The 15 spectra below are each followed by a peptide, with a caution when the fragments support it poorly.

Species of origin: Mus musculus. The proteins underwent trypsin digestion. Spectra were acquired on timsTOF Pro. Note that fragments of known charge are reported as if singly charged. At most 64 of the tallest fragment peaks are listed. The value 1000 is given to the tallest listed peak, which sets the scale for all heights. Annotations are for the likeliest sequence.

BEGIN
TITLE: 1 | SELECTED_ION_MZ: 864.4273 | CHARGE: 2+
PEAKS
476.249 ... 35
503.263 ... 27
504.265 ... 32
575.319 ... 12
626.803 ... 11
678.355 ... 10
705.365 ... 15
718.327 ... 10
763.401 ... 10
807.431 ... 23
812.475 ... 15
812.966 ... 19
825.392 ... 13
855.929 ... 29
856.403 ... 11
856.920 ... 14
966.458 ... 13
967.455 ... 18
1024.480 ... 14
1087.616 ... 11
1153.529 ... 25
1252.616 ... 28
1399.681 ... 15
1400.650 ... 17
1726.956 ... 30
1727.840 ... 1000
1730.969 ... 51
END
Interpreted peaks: 476.249 is b3 | 503.263 is y4 | 575.319 is b4 | 626.803 is y10++ | 855.929 is precursor-NH3++ | 966.458 is b7 | 1024.480 is y8 | 1153.529 is y9 | 1252.616 is y10 | 1399.681 is y11 | 1727.840 is precursor
Assignment: NK(hib)FVEFDMKPVC(cam)K
Estimated confidence: 40%
Other contenders: anything else, probability 60%

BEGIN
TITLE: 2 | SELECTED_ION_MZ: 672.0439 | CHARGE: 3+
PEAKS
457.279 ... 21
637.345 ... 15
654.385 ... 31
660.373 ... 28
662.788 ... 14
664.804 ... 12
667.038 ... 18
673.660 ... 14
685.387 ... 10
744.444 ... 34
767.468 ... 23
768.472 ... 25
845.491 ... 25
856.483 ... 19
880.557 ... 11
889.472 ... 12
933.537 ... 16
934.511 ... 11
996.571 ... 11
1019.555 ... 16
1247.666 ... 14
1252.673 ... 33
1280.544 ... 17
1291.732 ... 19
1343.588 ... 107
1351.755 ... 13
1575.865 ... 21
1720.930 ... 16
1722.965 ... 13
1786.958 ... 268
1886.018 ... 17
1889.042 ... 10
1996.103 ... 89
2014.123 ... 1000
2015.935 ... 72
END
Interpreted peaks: 654.385 is b5 | 685.387 is b12++ | 744.444 is y6 | 767.468 is b6 | 845.491 is y7 | 880.557 is b7 | 934.511 is b16++ | 1019.555 is y9 | 1247.666 is y11 | 1252.673 is b11-H2O | 1351.755 is b12-H2O | 1720.930 is b15 | 1786.958 is y15 | 1886.018 is y16 | 2014.123 is precursor
Assignment: KVPDK(hib)LLDSSTVTHLFK
Estimated confidence: 70%
Other contenders: K(hib)VPDKLLDSSTVTHLFK, probability 10%; anything else, probability 20%

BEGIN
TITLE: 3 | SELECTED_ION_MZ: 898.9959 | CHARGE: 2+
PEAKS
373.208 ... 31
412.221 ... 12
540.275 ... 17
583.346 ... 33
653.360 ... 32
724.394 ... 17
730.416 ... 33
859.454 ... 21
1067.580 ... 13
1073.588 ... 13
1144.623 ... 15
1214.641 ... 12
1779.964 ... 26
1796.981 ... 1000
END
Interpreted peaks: 373.208 is y3 | 412.221 is b4 | 540.275 is b5 | 583.346 is y5 | 653.360 is b6 | 724.394 is b7 | 730.416 is y6 | 859.454 is y7 | 1067.580 is b9 | 1073.588 is y8 | 1144.623 is y9 | 1214.641 is b10 | 1796.981 is precursor
Assignment: PTNVQLAK(hib)EFPLPEK
Estimated confidence: 90%
Theoretical neutral mass: 1795.9720 Da | Intensity explained: 98%

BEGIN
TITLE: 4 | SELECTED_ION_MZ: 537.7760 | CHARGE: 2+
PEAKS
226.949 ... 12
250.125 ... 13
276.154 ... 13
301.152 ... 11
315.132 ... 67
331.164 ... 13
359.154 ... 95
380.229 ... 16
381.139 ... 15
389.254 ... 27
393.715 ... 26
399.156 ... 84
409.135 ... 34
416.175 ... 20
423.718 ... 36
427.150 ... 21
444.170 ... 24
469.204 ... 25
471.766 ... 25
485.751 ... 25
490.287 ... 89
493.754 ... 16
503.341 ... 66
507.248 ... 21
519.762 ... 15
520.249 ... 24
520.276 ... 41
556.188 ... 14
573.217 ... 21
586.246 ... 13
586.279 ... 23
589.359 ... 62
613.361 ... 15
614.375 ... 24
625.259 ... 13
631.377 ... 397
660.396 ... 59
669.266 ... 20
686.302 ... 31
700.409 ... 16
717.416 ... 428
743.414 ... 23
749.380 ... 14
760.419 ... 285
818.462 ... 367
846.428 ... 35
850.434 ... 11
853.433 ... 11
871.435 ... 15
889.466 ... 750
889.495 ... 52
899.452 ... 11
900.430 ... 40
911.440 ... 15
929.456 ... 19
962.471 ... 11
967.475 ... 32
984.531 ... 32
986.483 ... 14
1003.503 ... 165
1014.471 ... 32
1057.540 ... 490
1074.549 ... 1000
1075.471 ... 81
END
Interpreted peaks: 315.132 is b3 | 389.254 is y2 | 416.175 is a4 | 427.150 is b4-NH3 | 444.170 is b4 | 556.188 is b5-NH3 | 573.217 is b5 | 613.361 is y4-H2O | 631.377 is y4 | 669.266 is b6-NH3 | 686.302 is b6 | 760.419 is y5 | 889.466 is y6 | 900.430 is b7 | 986.483 is y7-NH3 | 1003.503 is y7 | 1074.549 is precursor
Assignment: ANEEELK(hib)R
Estimated confidence: 90%
Theoretical neutral mass: 1073.5353 Da | Intensity explained: 53%

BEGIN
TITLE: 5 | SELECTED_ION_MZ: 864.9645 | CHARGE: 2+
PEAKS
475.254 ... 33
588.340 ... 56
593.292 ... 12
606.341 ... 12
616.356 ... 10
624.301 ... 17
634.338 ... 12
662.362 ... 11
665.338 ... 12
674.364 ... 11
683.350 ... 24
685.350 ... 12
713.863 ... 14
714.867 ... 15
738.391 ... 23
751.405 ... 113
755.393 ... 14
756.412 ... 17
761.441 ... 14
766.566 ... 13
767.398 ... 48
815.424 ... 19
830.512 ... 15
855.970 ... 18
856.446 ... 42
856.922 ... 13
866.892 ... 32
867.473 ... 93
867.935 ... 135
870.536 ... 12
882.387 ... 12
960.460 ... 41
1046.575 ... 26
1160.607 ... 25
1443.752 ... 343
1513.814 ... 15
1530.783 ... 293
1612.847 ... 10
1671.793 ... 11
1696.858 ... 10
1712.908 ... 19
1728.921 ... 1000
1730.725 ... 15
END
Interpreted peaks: 665.338 is b6-H2O | 683.350 is b6 | 713.863 is y12-NH3++ | 815.424 is y14++ | 830.512 is y7 | 855.970 is precursor-H2O++ | 856.446 is precursor-NH3++ | 882.387 is b8-NH3 | 1046.575 is y9 | 1160.607 is y10 | 1443.752 is y12 | 1530.783 is y13 | 1612.847 is y14-NH3 | 1728.921 is precursor
Assignment: VVSPWNSEDAK(hib)GLIK
Estimated confidence: 25%
Other contenders: VVSPWNSEDAKGLIK(hib), probability 15%; anything else, probability 60%

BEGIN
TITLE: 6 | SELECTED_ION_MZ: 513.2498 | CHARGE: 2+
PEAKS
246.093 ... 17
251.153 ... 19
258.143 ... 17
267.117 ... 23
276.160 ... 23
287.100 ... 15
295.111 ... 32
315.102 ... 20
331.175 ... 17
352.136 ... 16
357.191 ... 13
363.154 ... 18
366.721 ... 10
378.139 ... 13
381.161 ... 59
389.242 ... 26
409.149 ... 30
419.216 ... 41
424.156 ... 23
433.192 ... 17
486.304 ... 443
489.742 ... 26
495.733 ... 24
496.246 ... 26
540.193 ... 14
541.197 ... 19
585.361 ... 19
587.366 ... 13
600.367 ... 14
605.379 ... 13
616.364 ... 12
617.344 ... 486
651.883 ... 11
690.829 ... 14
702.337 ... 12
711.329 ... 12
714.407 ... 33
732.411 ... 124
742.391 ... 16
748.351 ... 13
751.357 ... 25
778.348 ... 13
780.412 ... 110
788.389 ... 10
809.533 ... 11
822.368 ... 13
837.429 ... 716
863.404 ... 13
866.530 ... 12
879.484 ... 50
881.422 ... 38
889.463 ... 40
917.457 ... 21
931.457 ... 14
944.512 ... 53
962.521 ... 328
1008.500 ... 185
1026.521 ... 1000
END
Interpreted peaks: 246.093 is b3 | 267.117 is int(YM-CO) | 295.111 is int(YM) | 381.161 is a4 | 409.149 is b4 | 419.216 is y6++ | 486.304 is y3 | 540.193 is b5 | 617.344 is y4 | 780.412 is y5 | 837.429 is y6
Assignment: GMGYMPK(hib)R
Estimated confidence: 90%
Theoretical neutral mass: 1024.4834 Da | Intensity explained: 44%

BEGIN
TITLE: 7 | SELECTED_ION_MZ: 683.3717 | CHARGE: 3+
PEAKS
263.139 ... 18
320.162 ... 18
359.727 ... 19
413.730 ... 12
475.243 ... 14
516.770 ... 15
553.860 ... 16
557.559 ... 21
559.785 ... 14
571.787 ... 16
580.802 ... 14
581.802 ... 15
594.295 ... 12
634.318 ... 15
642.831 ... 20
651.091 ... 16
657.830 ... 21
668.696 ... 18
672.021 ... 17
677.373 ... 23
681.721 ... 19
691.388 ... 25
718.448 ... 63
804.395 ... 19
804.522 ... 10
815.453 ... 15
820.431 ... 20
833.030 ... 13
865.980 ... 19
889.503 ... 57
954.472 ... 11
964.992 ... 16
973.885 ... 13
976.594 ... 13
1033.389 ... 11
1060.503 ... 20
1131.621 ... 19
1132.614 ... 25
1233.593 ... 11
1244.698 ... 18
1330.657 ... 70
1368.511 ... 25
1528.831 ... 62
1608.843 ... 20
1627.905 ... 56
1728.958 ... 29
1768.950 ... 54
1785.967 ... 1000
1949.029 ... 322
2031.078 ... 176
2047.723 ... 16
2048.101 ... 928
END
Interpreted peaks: 263.139 is b2 | 320.162 is b3 | 359.727 is y5++ | 571.787 is b10-NH3++ | 677.373 is precursor-H2O+++ | 691.388 is y11++ | 718.448 is y5 | 804.395 is b7 | 815.453 is y6-NH3 | 889.503 is y7 | 1131.621 is y9 | 1244.698 is y10 | 1330.657 is b12 | 1528.831 is y12 | 1627.905 is y13 | 1728.958 is y14 | 1768.950 is y15-NH3 | 1785.967 is y15 | 1949.029 is y16 | 2048.101 is precursor
Assignment: VYGTVFHINQGNPFK(hib)LK
Estimated confidence: 85%
Other contenders: anything else, probability 15%
Theoretical neutral mass: 2047.0891 Da | Intensity explained: 81%

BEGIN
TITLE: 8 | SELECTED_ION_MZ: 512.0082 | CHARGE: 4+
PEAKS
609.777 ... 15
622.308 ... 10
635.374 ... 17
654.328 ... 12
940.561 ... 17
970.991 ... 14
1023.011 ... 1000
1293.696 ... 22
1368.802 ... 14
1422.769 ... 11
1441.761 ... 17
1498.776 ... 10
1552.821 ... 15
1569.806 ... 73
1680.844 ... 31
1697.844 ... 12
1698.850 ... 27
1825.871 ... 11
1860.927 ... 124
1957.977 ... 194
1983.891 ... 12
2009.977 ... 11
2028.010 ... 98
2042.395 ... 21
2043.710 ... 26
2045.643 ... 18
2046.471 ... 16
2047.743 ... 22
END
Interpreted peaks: 609.777 is b10++ | 940.561 is y7 | 1023.011 is precursor++ | 1293.696 is y10 | 1569.806 is y12 | 1680.844 is y13-NH3 | 1860.927 is y14 | 1957.977 is y15
Assignment: SPYQEFTDHLVK(hib)THTR
Estimated confidence: 35%
Other contenders: anything else, probability 65%

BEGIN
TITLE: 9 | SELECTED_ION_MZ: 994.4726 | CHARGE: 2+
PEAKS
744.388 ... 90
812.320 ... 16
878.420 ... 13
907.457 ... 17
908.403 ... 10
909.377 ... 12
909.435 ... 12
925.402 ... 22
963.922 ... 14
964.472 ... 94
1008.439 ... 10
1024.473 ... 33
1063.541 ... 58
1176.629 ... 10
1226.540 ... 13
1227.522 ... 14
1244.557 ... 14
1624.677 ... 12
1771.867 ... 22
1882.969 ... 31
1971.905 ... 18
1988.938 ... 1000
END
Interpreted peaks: 744.388 is y5 | 812.320 is b7 | 907.457 is y6 | 925.402 is b8 | 964.472 is y7 | 1024.473 is b9 | 1063.541 is y8 | 1176.629 is y9 | 1226.540 is b11-H2O | 1227.522 is b11-NH3 | 1244.557 is b11 | 1771.867 is y14
Assignment: ESYGFNNIVGYPK(hib)EER
Estimated confidence: 35%
Other contenders: anything else, probability 65%

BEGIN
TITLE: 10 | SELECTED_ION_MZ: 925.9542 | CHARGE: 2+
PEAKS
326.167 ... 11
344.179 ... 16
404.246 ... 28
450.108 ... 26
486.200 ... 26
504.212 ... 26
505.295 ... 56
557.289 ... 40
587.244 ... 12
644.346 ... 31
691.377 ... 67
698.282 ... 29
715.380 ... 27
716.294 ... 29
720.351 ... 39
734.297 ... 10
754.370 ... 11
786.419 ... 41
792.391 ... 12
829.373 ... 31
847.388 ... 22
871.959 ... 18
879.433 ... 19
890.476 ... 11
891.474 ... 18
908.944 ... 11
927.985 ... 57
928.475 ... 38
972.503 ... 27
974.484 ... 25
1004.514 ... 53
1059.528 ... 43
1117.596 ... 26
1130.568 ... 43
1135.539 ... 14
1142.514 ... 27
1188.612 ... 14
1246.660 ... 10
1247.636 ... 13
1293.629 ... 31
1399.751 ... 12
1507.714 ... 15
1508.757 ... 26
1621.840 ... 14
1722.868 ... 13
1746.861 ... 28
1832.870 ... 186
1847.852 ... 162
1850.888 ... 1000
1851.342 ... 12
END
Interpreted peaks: 326.167 is b2-H2O | 344.179 is b2 | 404.246 is y4 | 486.200 is b3-H2O | 504.212 is b3 | 505.295 is y5 | 587.244 is b4-H2O | 691.377 is y6 | 716.294 is b5-H2O | 734.297 is b5 | 754.370 is y13++ | 829.373 is b6-H2O | 847.388 is b6 | 890.476 is y8 | 1004.514 is y9 | 1117.596 is y10 | 1142.514 is b9-H2O | 1246.660 is y11 | 1507.714 is y13 | 1850.888 is precursor
Assignment: EK(hib)C(cam)TELNQAWTSLGK
Estimated confidence: 90%
Theoretical neutral mass: 1849.8880 Da | Intensity explained: 58%

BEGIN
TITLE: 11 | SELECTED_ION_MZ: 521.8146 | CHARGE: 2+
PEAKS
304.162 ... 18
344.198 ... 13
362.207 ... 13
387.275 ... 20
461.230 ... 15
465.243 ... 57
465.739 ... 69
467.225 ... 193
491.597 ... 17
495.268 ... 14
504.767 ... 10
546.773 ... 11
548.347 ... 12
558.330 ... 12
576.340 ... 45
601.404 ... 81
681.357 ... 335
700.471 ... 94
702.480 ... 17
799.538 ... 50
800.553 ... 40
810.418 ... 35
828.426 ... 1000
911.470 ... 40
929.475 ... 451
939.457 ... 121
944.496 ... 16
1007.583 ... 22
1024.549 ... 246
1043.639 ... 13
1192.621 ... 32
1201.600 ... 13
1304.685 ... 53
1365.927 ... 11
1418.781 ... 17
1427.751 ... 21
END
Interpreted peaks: 387.275 is y3 | 601.404 is y4 | 700.471 is y5 | 799.538 is y6
Assignment: DQVVK(hib)VLR
Estimated confidence: 40%
Other contenders: anything else, probability 60%

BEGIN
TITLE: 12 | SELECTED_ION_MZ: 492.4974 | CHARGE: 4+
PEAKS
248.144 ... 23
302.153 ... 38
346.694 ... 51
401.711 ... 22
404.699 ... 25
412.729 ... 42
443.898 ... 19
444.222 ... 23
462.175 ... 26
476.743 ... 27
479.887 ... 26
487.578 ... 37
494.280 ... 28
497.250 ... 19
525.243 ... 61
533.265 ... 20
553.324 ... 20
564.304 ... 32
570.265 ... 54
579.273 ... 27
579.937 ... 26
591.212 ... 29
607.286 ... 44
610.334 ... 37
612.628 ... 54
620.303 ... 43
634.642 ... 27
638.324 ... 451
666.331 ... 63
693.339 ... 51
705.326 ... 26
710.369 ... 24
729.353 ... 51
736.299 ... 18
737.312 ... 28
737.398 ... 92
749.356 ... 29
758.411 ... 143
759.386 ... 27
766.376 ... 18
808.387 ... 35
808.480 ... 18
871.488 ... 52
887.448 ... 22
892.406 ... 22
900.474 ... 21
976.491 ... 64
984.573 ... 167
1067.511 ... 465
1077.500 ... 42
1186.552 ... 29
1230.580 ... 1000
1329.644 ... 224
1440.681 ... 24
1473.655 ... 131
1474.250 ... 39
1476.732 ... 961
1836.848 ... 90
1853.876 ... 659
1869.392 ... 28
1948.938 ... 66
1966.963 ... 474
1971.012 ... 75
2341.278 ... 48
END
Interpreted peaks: 404.699 is y12++++ | 476.743 is y6++ | 494.280 is y3 | 610.334 is a6 | 638.324 is b6 | 729.353 is y10++ | 737.398 is b7 | 749.356 is y11-NH3++ | 808.387 is y12++ | 1067.511 is y7 | 1230.580 is y8 | 1329.644 is y9 | 1440.681 is y10-NH3 | 1836.848 is y14-NH3 | 1853.876 is y14 | 1966.963 is precursor
Assignment: ITHTGQVYDEK(hib)DYRR
Estimated confidence: 55%
Other contenders: anything else, probability 45%

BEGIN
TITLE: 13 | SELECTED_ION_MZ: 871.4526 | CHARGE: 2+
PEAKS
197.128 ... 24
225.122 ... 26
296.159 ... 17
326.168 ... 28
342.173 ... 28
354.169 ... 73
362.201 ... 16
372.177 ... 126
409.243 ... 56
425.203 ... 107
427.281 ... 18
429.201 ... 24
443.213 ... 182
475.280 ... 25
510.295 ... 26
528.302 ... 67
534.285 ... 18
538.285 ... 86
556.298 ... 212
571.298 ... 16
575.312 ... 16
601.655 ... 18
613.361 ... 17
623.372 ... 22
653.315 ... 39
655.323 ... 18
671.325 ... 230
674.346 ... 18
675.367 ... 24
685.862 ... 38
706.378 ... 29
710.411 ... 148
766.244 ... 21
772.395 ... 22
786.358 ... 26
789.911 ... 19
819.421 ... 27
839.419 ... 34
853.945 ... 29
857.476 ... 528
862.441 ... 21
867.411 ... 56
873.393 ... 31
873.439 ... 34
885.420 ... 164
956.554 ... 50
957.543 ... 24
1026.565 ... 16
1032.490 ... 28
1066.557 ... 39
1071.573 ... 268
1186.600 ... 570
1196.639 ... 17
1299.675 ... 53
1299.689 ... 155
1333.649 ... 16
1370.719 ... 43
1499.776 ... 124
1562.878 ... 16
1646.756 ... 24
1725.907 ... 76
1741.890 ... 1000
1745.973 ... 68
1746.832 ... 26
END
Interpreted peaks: 225.122 is b2-H2O | 354.169 is b3-H2O | 372.177 is b3 | 409.243 is y3 | 425.203 is b4-H2O | 429.201 is int(EALD) | 443.213 is b4 | 528.302 is a5 | 538.285 is b5-H2O | 556.298 is b5 | 623.372 is y4 | 653.315 is b6-H2O | 671.325 is b6 | 685.862 is y11++ | 710.411 is y5 | 786.358 is b7 | 857.476 is y6 | 862.441 is precursor-H2O++ | 867.411 is b8-H2O | 885.420 is b8 | 956.554 is y7 | 1032.490 is b9 | 1071.573 is y8 | 1186.600 is y9 | 1299.689 is y10 | 1333.649 is b11 | 1370.719 is y11 | 1499.776 is y12 | 1741.890 is precursor
Assignment: ELEALDDVFSK(hib)VYK
Estimated confidence: 90%
Theoretical neutral mass: 1740.8822 Da | Intensity explained: 83%

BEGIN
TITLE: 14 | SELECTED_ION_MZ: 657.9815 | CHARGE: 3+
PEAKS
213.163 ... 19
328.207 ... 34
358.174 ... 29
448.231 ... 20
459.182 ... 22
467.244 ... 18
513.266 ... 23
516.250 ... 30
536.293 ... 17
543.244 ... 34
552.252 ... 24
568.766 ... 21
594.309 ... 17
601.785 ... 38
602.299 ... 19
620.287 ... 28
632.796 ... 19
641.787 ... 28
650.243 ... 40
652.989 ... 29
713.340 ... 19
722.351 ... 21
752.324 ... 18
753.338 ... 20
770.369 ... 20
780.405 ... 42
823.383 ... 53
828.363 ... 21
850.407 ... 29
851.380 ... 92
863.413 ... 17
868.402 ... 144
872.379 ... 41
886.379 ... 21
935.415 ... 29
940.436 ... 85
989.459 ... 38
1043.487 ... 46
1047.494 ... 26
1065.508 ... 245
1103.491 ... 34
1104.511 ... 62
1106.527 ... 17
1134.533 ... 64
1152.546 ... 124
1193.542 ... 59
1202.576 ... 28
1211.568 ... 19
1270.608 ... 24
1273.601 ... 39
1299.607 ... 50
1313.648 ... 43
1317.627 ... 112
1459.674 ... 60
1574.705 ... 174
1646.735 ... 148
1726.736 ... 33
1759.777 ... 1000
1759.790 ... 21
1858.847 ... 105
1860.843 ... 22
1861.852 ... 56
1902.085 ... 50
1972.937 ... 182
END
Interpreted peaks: 213.163 is b2 | 513.266 is b5 | 552.252 is y7++ | 594.309 is y4 | 601.785 is y8++ | 620.287 is y15+++ | 753.338 is b8-NH3 | 770.369 is b8 | 780.405 is y5 | 823.383 is y13++ | 940.436 is y6 | 1103.491 is y7 | 1202.576 is y8 | 1273.601 is y9 | 1459.674 is y11 | 1574.705 is y12 | 1759.777 is y14 | 1858.847 is y15
Assignment: LVNADGEAVYC(cam)K(cm)FHYK
Estimated confidence: 75%
Other contenders: anything else, probability 25%

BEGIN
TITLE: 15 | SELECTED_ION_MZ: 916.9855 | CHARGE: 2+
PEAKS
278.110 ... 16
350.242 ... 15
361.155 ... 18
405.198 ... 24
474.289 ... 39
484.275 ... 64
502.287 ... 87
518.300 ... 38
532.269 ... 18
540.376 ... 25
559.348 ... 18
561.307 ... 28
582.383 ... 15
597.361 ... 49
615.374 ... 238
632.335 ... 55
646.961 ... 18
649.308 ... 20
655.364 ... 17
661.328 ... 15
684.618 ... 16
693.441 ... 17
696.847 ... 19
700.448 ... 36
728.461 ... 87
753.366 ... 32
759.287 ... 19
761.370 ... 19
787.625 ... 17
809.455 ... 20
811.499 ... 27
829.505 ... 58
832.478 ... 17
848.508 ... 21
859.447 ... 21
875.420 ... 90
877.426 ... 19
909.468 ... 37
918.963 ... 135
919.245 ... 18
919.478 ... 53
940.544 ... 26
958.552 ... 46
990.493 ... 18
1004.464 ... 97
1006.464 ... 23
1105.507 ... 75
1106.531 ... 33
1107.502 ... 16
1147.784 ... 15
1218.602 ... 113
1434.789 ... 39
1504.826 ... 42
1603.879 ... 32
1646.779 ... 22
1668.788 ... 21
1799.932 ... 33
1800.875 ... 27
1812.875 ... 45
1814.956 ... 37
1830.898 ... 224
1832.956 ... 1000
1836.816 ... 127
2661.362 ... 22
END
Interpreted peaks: 474.289 is a5 | 484.275 is b5-H2O | 502.287 is b5 | 518.300 is y3 | 597.361 is b6-H2O | 615.374 is b6 | 632.335 is y4 | 728.461 is b7 | 761.370 is y5 | 811.499 is b8-H2O | 829.505 is b8 | 875.420 is y6 | 940.544 is b9-H2O | 958.552 is b9 | 1004.464 is y7 | 1105.507 is y8 | 1218.602 is y9 | 1832.956 is precursor
Assignment: TSSLLILTENENEK(hib)R
Estimated confidence: 90%
Theoretical neutral mass: 1831.9527 Da | Intensity explained: 59%